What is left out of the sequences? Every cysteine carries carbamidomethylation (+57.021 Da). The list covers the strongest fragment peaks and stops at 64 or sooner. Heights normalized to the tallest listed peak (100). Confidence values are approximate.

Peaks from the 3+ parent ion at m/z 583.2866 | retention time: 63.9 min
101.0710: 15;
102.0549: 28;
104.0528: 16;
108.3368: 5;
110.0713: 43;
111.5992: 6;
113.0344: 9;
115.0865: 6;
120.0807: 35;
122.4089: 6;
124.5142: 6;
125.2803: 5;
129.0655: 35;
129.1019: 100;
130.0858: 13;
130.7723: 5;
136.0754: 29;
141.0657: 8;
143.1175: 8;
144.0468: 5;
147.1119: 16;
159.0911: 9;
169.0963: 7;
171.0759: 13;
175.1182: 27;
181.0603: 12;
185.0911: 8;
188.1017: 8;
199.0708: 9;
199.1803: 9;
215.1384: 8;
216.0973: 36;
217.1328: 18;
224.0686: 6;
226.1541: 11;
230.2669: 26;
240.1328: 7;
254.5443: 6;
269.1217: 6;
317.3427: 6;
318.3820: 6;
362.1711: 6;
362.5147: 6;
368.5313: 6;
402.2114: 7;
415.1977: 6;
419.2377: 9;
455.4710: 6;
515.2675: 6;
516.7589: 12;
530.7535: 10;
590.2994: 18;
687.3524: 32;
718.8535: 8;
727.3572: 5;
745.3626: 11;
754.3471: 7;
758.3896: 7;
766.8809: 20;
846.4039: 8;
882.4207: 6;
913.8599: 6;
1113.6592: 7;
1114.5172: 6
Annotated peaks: 175.1182: y1 +R | 419.2377: y3 +PF | 590.2994: y5 +GN | 687.3524: y6 +P | 758.3896: y7 +A | 766.8809: y14^2 | 216.0973: b2 +TN | 402.2114: y3-NH3 | 515.2675: y4-H2O | 199.0708: b2-NH3 | 188.1017: a2 | 240.1328: int(AAP) | 269.1217: int(PGN) | 120.0807: F immonium
Top candidate: TNPFSDRTAAPGNPFR
Confidence: fairly confident, 90%
Mods: none
Chemical formula: C76H114N24O24
Mass error: -3.3 ppm
Intensity explained: 27%
Backbone bonds with an ion: 6 of 15
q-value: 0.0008
Source protein: Synaptojanin-1 (SYNJ1, O43426)
Observed mass: 1746.838 Da

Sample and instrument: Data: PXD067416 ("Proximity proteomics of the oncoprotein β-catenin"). Organism of origin: Homo sapiens. Sample details: strain: HEK293T; material: cells, streptavidin pull-down of biotinylated proteins; treatment: biotin; dose: 500 µM biotin; time: 3 h biotin labelling; medium: DMEM with 10% fetal bovine serum. The proteins underwent trypsin digestion. Acquisition details: instrument LTQ Orbitrap Velos, fragmentation HCD.